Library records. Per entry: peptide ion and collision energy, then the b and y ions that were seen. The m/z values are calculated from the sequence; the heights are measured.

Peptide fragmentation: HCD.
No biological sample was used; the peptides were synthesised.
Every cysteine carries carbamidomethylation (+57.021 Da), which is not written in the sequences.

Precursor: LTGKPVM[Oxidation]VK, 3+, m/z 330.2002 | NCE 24
147.113 9 y1
215.139 7 b2
246.181 5 y2
295.173 7 y5++
359.220 9 y6++
387.731 19 y7++
393.217 8 y3
438.255 97 y8++
492.285 4 y4
589.338 100 y5
717.433 2 y6

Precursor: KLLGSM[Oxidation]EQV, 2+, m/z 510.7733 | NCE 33
118.086 58 y1
242.186 30 b2
246.145 17 y2
323.683 10 b6++
355.270 100 b3
375.187 2 y3
388.205 21 b7++
412.292 17 b4
499.324 42 b5
522.223 3 y4
646.359 94 b6
775.402 99 b7
779.360 3 y7
903.460 42 b8

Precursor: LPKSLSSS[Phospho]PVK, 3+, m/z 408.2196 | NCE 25
147.113 6 y1
211.144 2 b2
299.136 1 y5++
313.697 1 b6++
342.652 4 y6++
343.234 5 y3
426.271 1 b4
506.757 5 y9++
510.232 1 y4
539.355 2 b5
555.284 100 y10++
597.264 6 y5
626.387 1 b6
684.296 7 y6
797.380 2 y7
884.412 11 y8

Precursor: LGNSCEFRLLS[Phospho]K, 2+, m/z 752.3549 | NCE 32
147.113 48 y1
171.113 49 b2
285.156 73 b3
314.111 34 y2
372.188 40 b4
482.719 21 b8++
539.261 29 b9++
964.431 100 b8
1077.515 69 b9
1190.599 70 b10

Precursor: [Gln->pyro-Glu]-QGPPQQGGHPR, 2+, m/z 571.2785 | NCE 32
175.119 14 y1
266.114 59 b3
272.172 100 y2
363.166 15 b4
409.231 15 y3
438.725 15 y8++
466.252 20 y4
487.252 85 y9++
491.225 31 b5
523.274 98 y5
619.283 10 b6
651.332 74 y6
676.305 5 b7
779.391 26 y7
870.385 30 b9
876.443 56 y8

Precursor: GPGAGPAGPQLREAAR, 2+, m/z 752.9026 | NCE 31
155.081 6 b2
175.119 100 y1
212.103 15 b3
283.140 29 b4
317.193 50 y3
340.162 24 b5
446.236 17 y4
499.281 10 y9++
508.251 17 b7
565.273 7 b8
583.325 39 y11++
611.836 36 y12++
647.355 17 y13++
665.847 6 b15++
675.865 61 y14++
724.392 19 y15++
997.554 6 y9
1165.644 6 y11
1188.612 42 b13
1222.665 7 y12
1330.686 42 b15

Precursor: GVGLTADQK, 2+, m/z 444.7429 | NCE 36
147.113 23 y1
157.097 85 b2
214.119 64 b3
275.171 96 y2
390.198 56 y3
461.235 51 y4
562.283 100 y5
675.367 13 y6
732.389 96 y7

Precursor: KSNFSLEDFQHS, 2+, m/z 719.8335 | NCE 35
216.134 10 b2
243.109 100 y2
330.177 9 b3
371.167 7 y3
461.219 2 b8++
477.246 8 b4
518.236 10 y4
564.278 5 b5
633.263 8 y5
667.312 2 b11++
677.362 5 b6
762.305 6 y6
806.404 4 b7
875.389 5 y7
921.431 12 b8
962.421 8 y8
1068.500 4 b9
1109.490 2 y9
1196.558 6 b10
1223.533 2 y10
1310.565 2 y11

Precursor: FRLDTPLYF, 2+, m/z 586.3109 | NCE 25
166.086 21 y1
329.150 40 y2
365.698 10 b6++
422.240 5 b7++
503.771 13 b8++
532.288 3 b4
539.286 4 y4
633.336 10 b5
843.472 100 b7
1006.536 32 b8

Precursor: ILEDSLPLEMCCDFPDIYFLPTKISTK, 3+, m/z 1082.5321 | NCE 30
147.113 3 y1
227.175 35 b2
248.160 3 y2
335.193 15 y3
356.218 9 b3
387.740 2 y7++
448.277 13 y4
558.277 28 b5
576.372 7 y5
599.348 2 y10++
655.890 2 y11++
671.361 10 b6
677.419 3 y6
761.929 8 y13++
768.414 2 b7
774.472 100 y7
835.464 4 y14++
887.556 22 y8
972.992 2 y16++
1034.625 18 y9
1053.008 4 y17++
1118.528 8 y18++
1183.049 5 y19++
1197.688 18 y10
1239.591 3 y20++
1288.118 66 y21++
1310.772 10 y11
1344.660 3 y22++
1388.176 2 y23++
1425.799 3 y12
1445.689 3 y24++
1510.211 3 y25++
1522.852 24 y13
1669.920 6 y14
1784.947 2 y15

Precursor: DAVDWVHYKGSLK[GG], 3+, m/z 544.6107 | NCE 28
187.071 61 b2
261.156 22 y1
286.140 10 b3
374.240 5 y2
461.272 3 y3
473.759 16 y7++
518.293 5 y4
523.293 11 y8++
587.246 2 b5
616.333 21 y9++
673.846 87 y10++
723.380 100 y11++
758.899 5 y12++
809.452 11 y6
946.510 16 y7
1045.579 3 y8